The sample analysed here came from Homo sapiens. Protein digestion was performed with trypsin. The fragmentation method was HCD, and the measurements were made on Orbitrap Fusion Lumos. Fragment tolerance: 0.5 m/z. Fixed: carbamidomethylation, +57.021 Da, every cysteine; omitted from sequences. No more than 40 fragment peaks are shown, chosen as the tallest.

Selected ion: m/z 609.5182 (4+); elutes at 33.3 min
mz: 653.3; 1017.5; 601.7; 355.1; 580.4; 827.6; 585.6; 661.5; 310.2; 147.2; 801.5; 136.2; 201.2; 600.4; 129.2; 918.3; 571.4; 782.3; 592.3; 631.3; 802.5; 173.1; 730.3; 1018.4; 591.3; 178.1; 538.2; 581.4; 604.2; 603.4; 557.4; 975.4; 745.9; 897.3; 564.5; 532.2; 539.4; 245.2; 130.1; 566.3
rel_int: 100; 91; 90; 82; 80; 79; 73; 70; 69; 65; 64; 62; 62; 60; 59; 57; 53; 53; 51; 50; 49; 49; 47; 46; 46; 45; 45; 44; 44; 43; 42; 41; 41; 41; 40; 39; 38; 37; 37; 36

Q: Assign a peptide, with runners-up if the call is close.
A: ERMDEEQKLYTDDEDDIYK, 0.99

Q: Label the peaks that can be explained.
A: 136.2 is Y immonium, 147.2 is y_1, 310.2 is y_2, 532.2 is b_4, 538.2 is y_4, 557.4 is y_9²⁺, 580.4 is b_9²⁺, 653.3 is y_5, 782.3 is y_6, 827.6 is b_13²⁺, 897.3 is y_7, 918.3 is b_7

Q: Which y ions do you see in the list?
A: y1, y2, y4, y5, y6, y7 and y9.